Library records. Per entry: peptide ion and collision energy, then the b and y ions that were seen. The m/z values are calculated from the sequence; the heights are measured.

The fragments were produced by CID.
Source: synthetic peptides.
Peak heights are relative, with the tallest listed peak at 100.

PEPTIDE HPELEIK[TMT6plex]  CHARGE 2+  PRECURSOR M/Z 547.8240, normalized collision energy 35
```text
479.295 / 100 y6(2+)
860.529 / 53 y5
235.119 / 42 b2
731.486 / 26 y4
376.276 / 15 y1
489.360 / 14 y2
618.402 / 10 y3
957.582 / 7 y6
477.246 / 4 b4
719.372 / 4 b6
430.768 / 3 y5(2+)
606.288 / 3 b5
303.648 / 1 b5(2+)
364.162 / 1 b3
```

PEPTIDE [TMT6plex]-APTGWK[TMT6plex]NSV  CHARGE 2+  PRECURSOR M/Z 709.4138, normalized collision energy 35
```text
1117.620 / 100 y8
301.207 / 38 b1
607.358 / 31 b7(2+)
559.314 / 28 y8(2+)
650.874 / 19 b8(2+)
550.337 / 18 b6(2+)
919.520 / 13 y6
676.419 / 11 y4
862.498 / 6 y5
742.409 / 5 b5
1020.568 / 4 y7
1099.666 / 4 b6
499.308 / 3 b3
556.329 / 3 b4
510.787 / 1 y7(2+)
```

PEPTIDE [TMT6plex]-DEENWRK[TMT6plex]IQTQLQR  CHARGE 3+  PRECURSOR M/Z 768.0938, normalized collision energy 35
```text
1064.581 / 100 b13(2+)
979.542 / 97 y13(2+)
850.500 / 74 y11(2+)
915.021 / 50 y12(2+)
345.197 / 41 b1
717.325 / 35 b4
603.282 / 26 b3
700.438 / 26 y9(2+)
944.010 / 26 b11(2+)
1000.552 / 24 b12(2+)
474.240 / 21 b2
622.388 / 18 y8(2+)
793.478 / 18 y10(2+)
886.510 / 18 y7
530.256 / 15 b6(2+)
708.885 / 15 b7(2+)
829.457 / 15 b9(2+)
645.368 / 12 y5
544.320 / 9 y4
773.426 / 9 y6
879.981 / 9 b10(2+)
903.405 / 9 b5
1243.768 / 9 y8
1059.506 / 6 b6
416.262 / 3 y3
```

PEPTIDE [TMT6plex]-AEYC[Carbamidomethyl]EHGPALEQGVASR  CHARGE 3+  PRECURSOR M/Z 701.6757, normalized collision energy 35
```text
510.226 / 100 b6(2+)
538.737 / 100 b7(2+)
1027.553 / 93 y10
882.386 / 89 b5
1084.575 / 89 y11
622.782 / 57 b9(2+)
746.379 / 51 y7
743.845 / 39 b11(2+)
617.337 / 37 y6
859.463 / 35 y8
679.324 / 33 b10(2+)
1019.445 / 33 b6
753.344 / 25 b4
611.320 / 22 y12(2+)
489.278 / 20 y5
587.263 / 19 b8(2+)
837.389 / 19 y15(2+)
593.313 / 18 b3
807.875 / 18 b12(2+)
836.385 / 17 b13(2+)
430.250 / 15 b2
930.500 / 14 y9
1076.467 / 14 b7
542.791 / 13 y11(2+)
921.438 / 13 b15(2+)
885.920 / 12 b14(2+)
514.280 / 10 y10(2+)
333.188 / 7 y3
964.954 / 7 b16(2+)
432.257 / 5 y4
675.842 / 5 y13(2+)
301.207 / 4 b1
755.857 / 4 y14(2+)
901.910 / 3 y16(2+)
1221.633 / 3 y12
262.151 / 2 y2
245.143 / 1 y5(2+)
465.754 / 1 y9(2+)
1244.557 / 1 b9
```

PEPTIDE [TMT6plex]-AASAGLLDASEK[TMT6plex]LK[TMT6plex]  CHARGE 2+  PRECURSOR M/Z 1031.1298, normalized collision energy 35
```text
928.530 / 100 b8
1133.729 / 96 y6
1248.756 / 30 y7
999.567 / 29 b9
700.419 / 24 b6
846.618 / 24 y3
587.335 / 22 b5
813.503 / 22 b7
1361.840 / 22 y8
786.953 / 21 b12(2+)
843.496 / 17 b13(2+)
376.276 / 15 y1
881.030 / 15 y13(2+)
1062.692 / 14 y5
1531.946 / 14 y10
530.314 / 13 b4
372.244 / 12 b2
1215.642 / 12 b11
1685.984 / 12 b13
975.660 / 11 y4
459.276 / 9 b3
801.995 / 9 y11(2+)
845.511 / 9 y12(2+)
1690.015 / 9 y12
766.477 / 8 y10(2+)
1572.900 / 7 b12
489.360 / 6 y2
737.966 / 6 y9(2+)
1086.599 / 6 b10
1761.052 / 6 y13
301.207 / 5 b1
1474.925 / 5 y9
1602.983 / 5 y11
681.424 / 2 y8(2+)
624.882 / 1 y7(2+)
```

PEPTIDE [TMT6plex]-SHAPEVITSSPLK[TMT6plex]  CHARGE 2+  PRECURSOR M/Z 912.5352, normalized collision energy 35
```text
1299.772 / 100 y10
525.298 / 54 b3
586.413 / 36 y3
454.261 / 33 b2
861.524 / 32 y6
974.608 / 24 y7
850.462 / 21 b6
673.445 / 18 y4
760.477 / 18 y5
963.546 / 18 b7
1370.809 / 18 y11
376.276 / 17 y1
751.394 / 16 b5
1073.677 / 13 y8
317.202 / 10 b1
1202.719 / 9 y9
754.438 / 8 y12(2+)
1448.795 / 7 b12
1238.658 / 5 b10
1507.868 / 4 y12
489.360 / 3 y2
601.863 / 3 y9(2+)
1064.594 / 3 b8
1151.626 / 3 b9
482.277 / 1 b7(2+)
622.351 / 1 b4
```

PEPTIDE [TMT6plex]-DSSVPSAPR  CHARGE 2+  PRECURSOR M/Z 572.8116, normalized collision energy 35
```text
800.426 / 100 y8
345.197 / 71 b1
618.330 / 45 b4
527.294 / 31 y5
873.452 / 28 b7
519.261 / 20 b3
802.414 / 13 b6
713.394 / 9 y7
272.172 / 7 y2
432.229 / 6 b2
626.362 / 6 y6
970.504 / 5 b8
175.119 / 4 y1
343.209 / 2 y3
430.241 / 2 y4
715.382 / 2 b5
```

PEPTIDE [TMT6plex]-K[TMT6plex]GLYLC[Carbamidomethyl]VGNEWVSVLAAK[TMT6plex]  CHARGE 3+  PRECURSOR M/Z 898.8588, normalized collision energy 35
```text
796.947 / 100 b10(2+)
939.521 / 95 b12(2+)
1089.113 / 68 b15(2+)
817.534 / 66 y6
631.434 / 51 y4
1124.632 / 44 b16(2+)
983.037 / 42 b13(2+)
1032.571 / 36 b14(2+)
518.350 / 34 y3
916.603 / 29 y7
732.426 / 24 b9(2+)
376.276 / 22 y1
447.313 / 22 y2
1160.150 / 20 b17(2+)
646.894 / 19 b7(2+)
1102.682 / 19 y8
597.359 / 15 b6(2+)
730.502 / 15 y5
1033.681 / 14 b5
675.404 / 10 b8(2+)
517.344 / 7 b5(2+)
551.845 / 5 y8(2+)
587.428 / 5 b1
757.534 / 5 b3
831.448 / 5 y13(2+)
920.597 / 5 b4
1193.712 / 5 b6
1292.780 / 5 b7
1402.789 / 5 y11
460.802 / 3 b4(2+)
644.450 / 3 b2
751.432 / 3 y12(2+)
969.521 / 3 y15(2+)
1231.725 / 3 y9
379.270 / 2 b3(2+)
1026.063 / 2 y16(2+)
1054.574 / 2 y17(2+)
1345.768 / 2 y10
1349.802 / 2 b8
1592.887 / 2 b10
```